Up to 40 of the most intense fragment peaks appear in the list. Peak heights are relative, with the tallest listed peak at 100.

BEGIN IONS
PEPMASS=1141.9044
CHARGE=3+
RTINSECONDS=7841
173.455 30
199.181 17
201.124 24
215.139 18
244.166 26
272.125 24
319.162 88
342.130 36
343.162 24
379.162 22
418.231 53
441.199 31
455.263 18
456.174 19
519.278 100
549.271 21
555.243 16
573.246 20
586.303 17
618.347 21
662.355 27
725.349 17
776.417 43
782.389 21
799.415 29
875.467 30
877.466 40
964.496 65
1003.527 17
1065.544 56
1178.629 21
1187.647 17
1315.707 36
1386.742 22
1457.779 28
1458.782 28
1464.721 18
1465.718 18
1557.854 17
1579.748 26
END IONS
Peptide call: LINNMNVTVGVDAIGAYVDGNDLTSTGTVTVGDK 0.90
Modified residues: none | Elemental formula: C145H239N39O54S | Calculated monoisotopic mass: 3422.6875 Da | Error: +1.1 ppm | Matched intensity: 62% | Cleavages seen: 14 of 33 | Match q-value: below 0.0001 | From protein: Outer membrane autotransporter barrel domain protein (HMPREF0397_1639, D5REK4) | Position in protein: 2626-2659 | Precursor neutral mass: 3422.691 Da | Stretches of unproven order: L1-N4, N6-V7, T8-V18, G20-D22, G27-T28, G32-K34
Assigned peaks: 199.18 [a2], 201.12 [int(VT)], 215.14 [int(LT)], 272.13 [int(GVD)], 319.16 [y3], 343.16 [int(NDL)], 418.23 [y4], 455.26 [b4], 519.28 [y5], 586.30 [b5], 618.35 [y6], 776.42 [y8], 782.39 [b7-17], 799.42 [b7], 877.47 [y9], 964.50 [y10], 1065.54 [y11], 1178.63 [y12], 1464.72 [y15], 1465.72 [y15 iso1], 1579.75 [y16]

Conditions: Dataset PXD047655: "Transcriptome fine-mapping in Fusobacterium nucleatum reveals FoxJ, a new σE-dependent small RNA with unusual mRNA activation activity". Organism of origin: Fusobacterium nucleatum subsp. nucleatum ATCC 23726. Sample conditions: strain: ATCC 23726; material: cells; genome: NZ_CP028109.1. Peptides were produced with trypsin as the protease. Spectra from Orbitrap Fusion, fragmentation method HCD.